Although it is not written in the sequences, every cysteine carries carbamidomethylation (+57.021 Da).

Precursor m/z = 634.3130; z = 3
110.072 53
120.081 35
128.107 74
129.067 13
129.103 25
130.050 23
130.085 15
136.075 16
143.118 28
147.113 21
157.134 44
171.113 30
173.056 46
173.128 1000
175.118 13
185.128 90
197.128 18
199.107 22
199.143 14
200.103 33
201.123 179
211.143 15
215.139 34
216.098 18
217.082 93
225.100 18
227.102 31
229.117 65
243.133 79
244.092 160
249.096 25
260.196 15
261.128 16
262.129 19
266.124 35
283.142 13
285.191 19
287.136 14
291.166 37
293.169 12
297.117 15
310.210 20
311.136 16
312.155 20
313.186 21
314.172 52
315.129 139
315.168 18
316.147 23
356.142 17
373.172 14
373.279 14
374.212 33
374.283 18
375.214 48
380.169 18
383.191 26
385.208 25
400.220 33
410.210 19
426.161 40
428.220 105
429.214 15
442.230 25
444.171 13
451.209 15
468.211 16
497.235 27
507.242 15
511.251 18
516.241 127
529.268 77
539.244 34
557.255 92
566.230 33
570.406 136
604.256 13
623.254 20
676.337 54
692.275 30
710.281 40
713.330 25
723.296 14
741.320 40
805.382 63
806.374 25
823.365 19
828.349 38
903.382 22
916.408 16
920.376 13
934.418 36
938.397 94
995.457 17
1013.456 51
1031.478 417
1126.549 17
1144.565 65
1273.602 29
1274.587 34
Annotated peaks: y(1) +K 147.113, y(3) +SG 291.166, y(4) +H 428.220, y(5) +T 529.268, y(6) +F 676.337, y(7) +E 805.382, y(8) +E 934.418, y(9) +P 1031.478, y(9)++ 516.241, y(10) +I 1144.565, y(11) +E 1273.602, b(2) +SI 201.123, b(3) +D 316.147, b(4) +G 373.172, y(1)-H2O 129.103, y(1)-NH3 130.085, y(4)-H2O 410.210, y(8)-H2O 916.408, y(9)-H2O 1013.456, y(9)-H2O++ 507.242, y(10)-H2O 1126.549, b(6)-H2O 497.235, a(2) 173.128, GA internal 129.067, AL-CO internal 157.134, DG internal 173.056, AL internal 185.128, PE-CO internal 199.107, GAA internal 200.103, IP internal 211.143, LE-CO internal 215.139, HS internal 225.100, PE internal 227.102, ID internal 229.117, LE internal 243.133, DGA internal 244.092, GAAL internal 313.186, ALE internal 314.172, DGAA internal 315.129, PEE internal 356.142, AALE internal 385.208, PEEFT internal 604.256, PEEFTH internal 741.320, imm. H 110.072, imm. F 120.081
Likeliest peptide: SIDGAALEIPEEFTHSGK [0.99]
PTMs: none
Chemical formula: C83H129N21O30
Mass error: -2.2 ppm
Backbone bonds with an ion: 13 of 17
Residues whose order the peaks leave open: S1-I2, A5-L7, S16-G17

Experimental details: enzyme=trypsin. Instrument: Q Exactive (fragmentation by HCD).